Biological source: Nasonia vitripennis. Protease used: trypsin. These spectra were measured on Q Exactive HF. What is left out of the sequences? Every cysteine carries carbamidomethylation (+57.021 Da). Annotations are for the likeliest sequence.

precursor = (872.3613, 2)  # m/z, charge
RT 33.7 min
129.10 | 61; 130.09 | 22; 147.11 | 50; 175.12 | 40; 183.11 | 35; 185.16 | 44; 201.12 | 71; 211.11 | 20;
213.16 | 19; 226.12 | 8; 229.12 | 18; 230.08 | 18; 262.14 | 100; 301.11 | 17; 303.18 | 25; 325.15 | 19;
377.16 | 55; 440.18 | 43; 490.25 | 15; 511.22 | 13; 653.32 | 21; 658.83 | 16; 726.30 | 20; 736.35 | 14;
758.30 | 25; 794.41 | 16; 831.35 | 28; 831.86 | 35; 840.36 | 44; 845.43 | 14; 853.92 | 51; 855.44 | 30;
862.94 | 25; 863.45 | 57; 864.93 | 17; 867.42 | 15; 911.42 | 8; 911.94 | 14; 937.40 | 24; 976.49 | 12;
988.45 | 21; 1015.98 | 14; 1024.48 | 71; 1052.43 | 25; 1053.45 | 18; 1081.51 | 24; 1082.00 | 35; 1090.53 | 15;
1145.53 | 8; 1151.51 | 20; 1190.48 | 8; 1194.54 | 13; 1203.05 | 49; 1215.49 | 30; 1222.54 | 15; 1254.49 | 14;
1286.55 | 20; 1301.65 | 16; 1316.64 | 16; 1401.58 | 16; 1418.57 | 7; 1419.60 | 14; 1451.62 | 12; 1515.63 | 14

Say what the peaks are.
y_1-18 129.10
y_1-17 130.09
y_1 147.11
a_2 201.12
b_2-18 211.11
b_2 229.12
y_2 262.14
internal NDA 301.11
b_3-18 325.15
y_3 377.16
b_4-18 440.18
y_4 490.25
b_5-18 511.22
y_5 653.32
y_12-64^2 726.30
y_6-64 736.35
y_12^2 758.30
prec-64^2 840.36
y_7 937.40
y_8 1052.43
b_10-64 1190.48
y_9 1215.49
y_10-64 1222.54
b_10 1254.49
y_10 1286.55
y_11 1401.58
y_12 1515.63

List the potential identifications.
EVNDAYDHM[+15.9949]YIDDK (near certain)

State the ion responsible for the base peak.
At m/z 262.14: y_2, corresponding to the last 2 residues (DK), charge 1+.

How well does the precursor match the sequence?
Against the calculated m/z of 872.3620, the error is -0.8 ppm.